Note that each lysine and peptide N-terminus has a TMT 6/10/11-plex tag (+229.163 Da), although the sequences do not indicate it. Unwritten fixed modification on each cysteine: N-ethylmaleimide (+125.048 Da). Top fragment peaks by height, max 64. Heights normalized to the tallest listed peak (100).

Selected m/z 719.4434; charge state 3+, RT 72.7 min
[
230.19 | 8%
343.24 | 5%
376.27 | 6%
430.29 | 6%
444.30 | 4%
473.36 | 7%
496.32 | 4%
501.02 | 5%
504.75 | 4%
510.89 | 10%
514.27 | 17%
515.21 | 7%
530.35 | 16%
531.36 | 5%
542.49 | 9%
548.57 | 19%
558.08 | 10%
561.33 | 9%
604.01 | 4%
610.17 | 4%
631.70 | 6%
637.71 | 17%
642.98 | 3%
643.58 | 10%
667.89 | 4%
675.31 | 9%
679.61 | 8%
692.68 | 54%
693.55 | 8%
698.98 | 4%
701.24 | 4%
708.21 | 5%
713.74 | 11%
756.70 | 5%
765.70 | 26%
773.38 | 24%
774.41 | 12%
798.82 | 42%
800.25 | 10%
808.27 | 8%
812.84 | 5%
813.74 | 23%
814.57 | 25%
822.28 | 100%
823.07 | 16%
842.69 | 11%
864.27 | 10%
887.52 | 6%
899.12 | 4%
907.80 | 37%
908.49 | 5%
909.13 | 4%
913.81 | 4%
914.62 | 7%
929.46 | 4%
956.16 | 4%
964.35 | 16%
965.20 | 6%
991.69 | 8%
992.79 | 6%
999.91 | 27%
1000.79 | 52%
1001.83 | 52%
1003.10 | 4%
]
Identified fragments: 376.27 y1 +K, 473.36 y2 +P, 530.35 y3 +G, 887.52 y4 +K, 1000.79 y5 +L, 558.08 y6++ +N, 642.98 y8++ +GL, 692.68 y9++ +V, 798.82 y11++ +PD, 864.27 y12++ +M, 907.80 y13++ +S, 343.24 b1 +I, 430.29 b2 +S, 561.33 b3 +M, 773.38 b5 +PD, 929.46 b7 +VG, 842.69 b12++, 713.74 precursor-H2O+++, 531.36 y3 isotope, 774.41 b5 isotope
Rank 1: ISMPDVGLNLKGPK (prob. 99%)
PTMs: only the fixed ones
Molecular formula: C89[13C]12H173N20[15N]3O25S
Calculated monoisotopic mass: 2155.3007 Da
Error: +3.5 ppm
Matched intensity: 38%
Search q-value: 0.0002
Source protein: AHNAK nucleoprotein (Ahnak, E9Q616)
Location: 1698-1711

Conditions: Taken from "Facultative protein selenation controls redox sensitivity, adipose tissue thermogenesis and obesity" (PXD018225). Taxon: Mus musculus. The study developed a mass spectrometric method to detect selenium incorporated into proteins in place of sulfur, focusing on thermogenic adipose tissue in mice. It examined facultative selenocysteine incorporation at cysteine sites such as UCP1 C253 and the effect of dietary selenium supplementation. The protease here was trypsin. Spectra were acquired by CID fragmentation; the instrument was LTQ Orbitrap Velos. MS2 resolution: low (0.5 m/z tolerance).